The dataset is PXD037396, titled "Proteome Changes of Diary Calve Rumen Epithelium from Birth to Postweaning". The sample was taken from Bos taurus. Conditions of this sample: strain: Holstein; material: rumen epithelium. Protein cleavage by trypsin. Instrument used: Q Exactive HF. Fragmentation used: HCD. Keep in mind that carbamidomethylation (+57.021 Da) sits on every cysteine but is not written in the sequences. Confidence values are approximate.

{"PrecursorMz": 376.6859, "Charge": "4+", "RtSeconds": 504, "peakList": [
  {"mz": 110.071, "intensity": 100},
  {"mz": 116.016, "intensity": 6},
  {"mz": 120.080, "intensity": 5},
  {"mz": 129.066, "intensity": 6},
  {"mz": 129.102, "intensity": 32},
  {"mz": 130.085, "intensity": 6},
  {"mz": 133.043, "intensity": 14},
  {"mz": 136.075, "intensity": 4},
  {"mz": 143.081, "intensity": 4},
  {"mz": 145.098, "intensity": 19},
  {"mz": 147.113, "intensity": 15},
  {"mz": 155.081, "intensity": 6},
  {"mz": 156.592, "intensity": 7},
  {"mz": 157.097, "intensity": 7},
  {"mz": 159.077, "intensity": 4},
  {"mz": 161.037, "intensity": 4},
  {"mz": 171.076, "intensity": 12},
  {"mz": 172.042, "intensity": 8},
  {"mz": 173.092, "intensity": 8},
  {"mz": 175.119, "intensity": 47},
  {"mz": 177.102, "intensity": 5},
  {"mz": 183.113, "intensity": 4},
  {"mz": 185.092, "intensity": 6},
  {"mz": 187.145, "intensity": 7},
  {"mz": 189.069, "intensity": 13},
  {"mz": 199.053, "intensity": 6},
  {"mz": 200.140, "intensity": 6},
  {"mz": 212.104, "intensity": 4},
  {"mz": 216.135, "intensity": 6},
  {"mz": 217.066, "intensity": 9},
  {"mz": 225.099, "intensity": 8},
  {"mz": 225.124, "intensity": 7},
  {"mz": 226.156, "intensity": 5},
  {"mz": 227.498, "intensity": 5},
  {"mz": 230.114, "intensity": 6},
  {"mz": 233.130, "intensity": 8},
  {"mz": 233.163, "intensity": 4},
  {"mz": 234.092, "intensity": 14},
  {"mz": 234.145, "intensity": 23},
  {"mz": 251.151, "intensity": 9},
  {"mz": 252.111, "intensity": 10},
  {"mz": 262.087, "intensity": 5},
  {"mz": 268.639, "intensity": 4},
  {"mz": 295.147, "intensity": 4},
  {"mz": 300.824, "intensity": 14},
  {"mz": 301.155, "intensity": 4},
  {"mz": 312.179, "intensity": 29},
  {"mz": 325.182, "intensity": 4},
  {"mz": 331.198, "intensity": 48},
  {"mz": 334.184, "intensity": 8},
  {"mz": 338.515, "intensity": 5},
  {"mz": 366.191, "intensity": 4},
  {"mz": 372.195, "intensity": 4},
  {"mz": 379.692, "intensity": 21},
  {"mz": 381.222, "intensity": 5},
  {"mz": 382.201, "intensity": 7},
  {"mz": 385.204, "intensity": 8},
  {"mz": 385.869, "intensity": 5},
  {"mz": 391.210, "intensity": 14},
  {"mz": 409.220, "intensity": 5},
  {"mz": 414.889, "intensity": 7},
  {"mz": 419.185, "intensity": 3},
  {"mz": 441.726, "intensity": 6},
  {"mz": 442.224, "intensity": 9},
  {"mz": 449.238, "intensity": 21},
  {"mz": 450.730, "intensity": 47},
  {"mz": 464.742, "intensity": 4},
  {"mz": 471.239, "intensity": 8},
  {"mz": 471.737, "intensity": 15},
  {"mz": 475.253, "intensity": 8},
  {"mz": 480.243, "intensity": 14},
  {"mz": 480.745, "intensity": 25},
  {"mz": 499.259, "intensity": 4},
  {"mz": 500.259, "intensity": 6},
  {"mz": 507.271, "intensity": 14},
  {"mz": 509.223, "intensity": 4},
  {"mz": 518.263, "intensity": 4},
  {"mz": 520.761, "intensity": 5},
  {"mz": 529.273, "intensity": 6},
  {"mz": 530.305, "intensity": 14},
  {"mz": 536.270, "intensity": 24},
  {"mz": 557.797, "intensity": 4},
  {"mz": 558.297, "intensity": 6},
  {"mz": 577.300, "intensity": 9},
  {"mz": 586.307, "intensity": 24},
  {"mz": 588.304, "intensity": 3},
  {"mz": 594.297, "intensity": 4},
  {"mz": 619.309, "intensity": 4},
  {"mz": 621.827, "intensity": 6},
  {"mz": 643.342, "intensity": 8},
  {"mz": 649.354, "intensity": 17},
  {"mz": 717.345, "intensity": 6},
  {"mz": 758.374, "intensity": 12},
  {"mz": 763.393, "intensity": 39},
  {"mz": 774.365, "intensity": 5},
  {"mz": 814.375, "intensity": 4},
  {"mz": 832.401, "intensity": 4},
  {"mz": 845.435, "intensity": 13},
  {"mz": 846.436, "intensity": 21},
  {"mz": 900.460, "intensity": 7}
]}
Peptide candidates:
* CTAGTLHNLSHHR | 99%
Theoretical neutral mass: 1502.7161 Da
Matched intensity: 54%
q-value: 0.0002
Source protein: Catenin beta-1 (CTNNB1, Q0VCX4)
Protein's organism: Bos taurus
Precursor neutral mass: 1502.714 Da
Stretches of unproven order: C1-T2
Identified fragments: H immonium = 110.071 | int(AG) = 129.066 | a1 = 133.043 | int(TA-CO) = 145.098 | int(TA-H2O) = 155.081 | y2^2 = 156.592 | int(GT) = 159.077 | int(TA) = 173.092 | y1 = 175.119 | int(TAG-H2O) = 212.104 | int(SH) = 225.099 | y3^2 = 225.124 | int(TAG) = 230.114 | a2 = 234.092 | int(LH) = 251.151 | int(HN) = 252.111 | b2 = 262.087 | y4^2 = 268.639 | y2-NH3 = 295.147 | y7^3 = 300.824 | y2 = 312.179 | y5^2 = 325.182 | y8^3 = 338.515 | y9^3 = 372.195 | y6^2 = 382.201 | y10^3 = 391.210 | int(GTLH) = 409.220 | y11^3 = 414.889 | b8-H2O^2 = 419.185 | y7-H2O^2 = 441.726 | y7-NH3^2 = 442.224 | y3 = 449.238 | y7^2 = 450.730 | y8^2 = 507.271 | y4-H2O = 518.263 | y4 = 536.270 | y9^2 = 557.797 | y10-H2O^2 = 577.300 | y10^2 = 586.307 | y11^2 = 621.827 | y5 = 649.354 | y6 = 763.393 | y7 = 900.460